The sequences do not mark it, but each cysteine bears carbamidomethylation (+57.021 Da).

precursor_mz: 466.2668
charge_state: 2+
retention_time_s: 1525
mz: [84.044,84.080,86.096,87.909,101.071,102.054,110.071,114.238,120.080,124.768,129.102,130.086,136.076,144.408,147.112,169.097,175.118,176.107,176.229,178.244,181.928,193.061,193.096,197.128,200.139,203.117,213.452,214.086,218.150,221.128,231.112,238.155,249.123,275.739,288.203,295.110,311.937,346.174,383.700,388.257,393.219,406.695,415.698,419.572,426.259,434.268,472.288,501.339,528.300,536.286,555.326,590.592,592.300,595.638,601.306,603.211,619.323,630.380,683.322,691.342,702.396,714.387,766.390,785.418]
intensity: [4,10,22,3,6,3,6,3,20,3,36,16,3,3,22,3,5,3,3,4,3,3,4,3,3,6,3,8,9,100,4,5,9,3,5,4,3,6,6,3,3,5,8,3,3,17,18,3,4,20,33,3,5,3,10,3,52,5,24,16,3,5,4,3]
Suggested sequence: (+26.02)-M(+15.99)KELGLAK, probable, 90%
Modifications: an acetaldehyde adduct on the N-terminus and oxidation on M1
Calculated mass: 930.5208 Da
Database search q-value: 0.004
Residues whose order the peaks leave open: M1-K2
Fragment annotation:
y1-H2O: 129.102
y1: 147.112
L/I immonium: 86.096
precursor-CH4SO++: 434.268
y1-NH3: 130.086
K-NH3 immonium: 84.080
b5: 601.306
y2: 218.150
b6: 714.387
b2-CH4SO: 238.155
y6: 630.380
E-H2O immonium: 84.044
y5: 501.339
E immonium: 102.054
y4: 388.257
b7++: 393.219
b7: 785.418
y2-H2O: 200.139

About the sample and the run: The sample was prepared from Prevotella intermedia ATCC 25611 = DSM 20706. Sample conditions: strain: ATCC 25611; medium: brain-heart infusion and tryptic soy broth with hemin, vitamin K and cysteine; time: 24 h growth. The digestion used trypsin. Mass spectrometer: Orbitrap Fusion Lumos.